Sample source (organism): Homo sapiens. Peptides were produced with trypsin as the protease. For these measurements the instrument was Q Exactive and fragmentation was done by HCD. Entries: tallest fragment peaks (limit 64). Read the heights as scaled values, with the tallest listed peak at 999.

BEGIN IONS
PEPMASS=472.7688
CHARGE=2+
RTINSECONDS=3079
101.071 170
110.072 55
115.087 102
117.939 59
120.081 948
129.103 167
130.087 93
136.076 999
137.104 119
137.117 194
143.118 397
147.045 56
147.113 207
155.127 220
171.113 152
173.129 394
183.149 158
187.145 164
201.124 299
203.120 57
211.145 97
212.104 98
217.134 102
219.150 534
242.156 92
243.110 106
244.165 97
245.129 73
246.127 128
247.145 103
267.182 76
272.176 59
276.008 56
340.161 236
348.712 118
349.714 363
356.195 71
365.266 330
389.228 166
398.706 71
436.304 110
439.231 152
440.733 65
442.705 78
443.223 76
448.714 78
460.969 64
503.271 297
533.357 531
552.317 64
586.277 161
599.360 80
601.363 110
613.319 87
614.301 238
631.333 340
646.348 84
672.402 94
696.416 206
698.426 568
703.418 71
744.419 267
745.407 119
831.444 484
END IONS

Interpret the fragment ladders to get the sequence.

Precursor m/z 472.7688, charge 2+, neutral mass 943.523 Da.

y ions, from the C-terminus, starting at water plus a proton (19.018):
y1 155.127: +136.109 = K(+8.01)
y2 242.156: +87.029 = S
y3 389.228: +147.072 = F
y4 503.271: +114.043 = N
y5 631.333: +128.062 = Q
y6 744.419: +113.086 = L/I
y7 831.444: +87.025 = S
Spacing between the final y ion and MH+: 113.09 = L/I

The match is LSIQNFSK(+8.01) (calculated mass 943.522 Da). The steps do not tell L from I, so the letters chosen there are not shown by the ladders.

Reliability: firm
Ion assignments:
y1	155.127
y2	242.156
y3	389.228
y4	503.271
y5	631.333
y6	744.419
y7	831.444
b2	201.124
y1-H2O	137.117
y5-H2O	613.319
y5-NH3	614.301
a2	173.129
internal-IQN	356.195
internal-SIQN	443.223
imm Q	101.071
imm F	120.081